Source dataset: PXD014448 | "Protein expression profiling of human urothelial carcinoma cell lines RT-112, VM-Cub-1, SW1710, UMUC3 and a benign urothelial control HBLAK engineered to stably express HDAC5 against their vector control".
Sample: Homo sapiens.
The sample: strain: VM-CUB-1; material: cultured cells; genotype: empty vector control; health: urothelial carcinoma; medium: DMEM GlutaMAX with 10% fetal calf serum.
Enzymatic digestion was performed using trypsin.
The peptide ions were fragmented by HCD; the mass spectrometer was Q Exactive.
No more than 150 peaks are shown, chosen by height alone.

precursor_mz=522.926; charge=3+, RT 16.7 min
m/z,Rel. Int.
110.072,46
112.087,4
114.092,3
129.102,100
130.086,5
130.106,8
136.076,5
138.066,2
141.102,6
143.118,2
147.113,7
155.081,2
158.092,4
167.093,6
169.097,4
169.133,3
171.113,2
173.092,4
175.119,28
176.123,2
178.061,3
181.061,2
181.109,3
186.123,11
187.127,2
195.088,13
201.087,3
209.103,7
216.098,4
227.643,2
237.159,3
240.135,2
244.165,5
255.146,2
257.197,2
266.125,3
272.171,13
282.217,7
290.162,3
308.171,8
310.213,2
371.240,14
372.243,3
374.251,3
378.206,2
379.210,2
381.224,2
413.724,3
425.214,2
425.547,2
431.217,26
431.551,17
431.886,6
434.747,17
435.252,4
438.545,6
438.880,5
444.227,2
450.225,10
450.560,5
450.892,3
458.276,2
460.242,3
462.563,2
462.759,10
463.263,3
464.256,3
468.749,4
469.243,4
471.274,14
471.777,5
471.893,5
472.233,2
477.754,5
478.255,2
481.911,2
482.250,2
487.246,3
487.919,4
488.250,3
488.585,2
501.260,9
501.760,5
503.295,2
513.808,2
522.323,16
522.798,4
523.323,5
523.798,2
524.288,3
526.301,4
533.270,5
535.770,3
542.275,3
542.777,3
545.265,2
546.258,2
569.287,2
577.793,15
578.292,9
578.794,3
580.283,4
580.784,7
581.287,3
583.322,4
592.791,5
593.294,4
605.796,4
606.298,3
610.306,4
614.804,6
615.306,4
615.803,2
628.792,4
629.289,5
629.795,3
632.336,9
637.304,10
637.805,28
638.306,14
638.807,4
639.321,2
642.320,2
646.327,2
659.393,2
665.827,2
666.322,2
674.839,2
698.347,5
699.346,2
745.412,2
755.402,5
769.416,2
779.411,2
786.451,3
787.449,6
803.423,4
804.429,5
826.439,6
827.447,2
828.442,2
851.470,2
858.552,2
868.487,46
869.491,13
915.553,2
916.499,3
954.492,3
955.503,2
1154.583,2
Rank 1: SQHIKSC[+57.0215]IEAHEK
ID confidence: more likely than not
Fragment ions: Imm-H at 110.072 | y1-NH3 at 130.086 | y1 at 147.113 | b2 at 216.098 | b8-H2O++ at 468.749 | b8-NH3++ at 469.243 | b8++ at 477.754 | b8++ isotope at 478.255 | b9-H2O++ at 533.270 | b9++ at 542.275 | b9++ isotope at 542.777 | b10-NH3++ at 569.287 | b10++ at 577.793 | b10++ isotope at 578.292 | b10++ 2nd isotope at 578.794 | b11-H2O++ at 637.304 | b11-NH3++ at 637.805 | b11-NH3++ isotope at 638.306 | b11-NH3++ 2nd isotope at 638.807 | b11++ at 646.327 | b8 at 954.492 | b8 isotope at 955.503 | b10 at 1154.583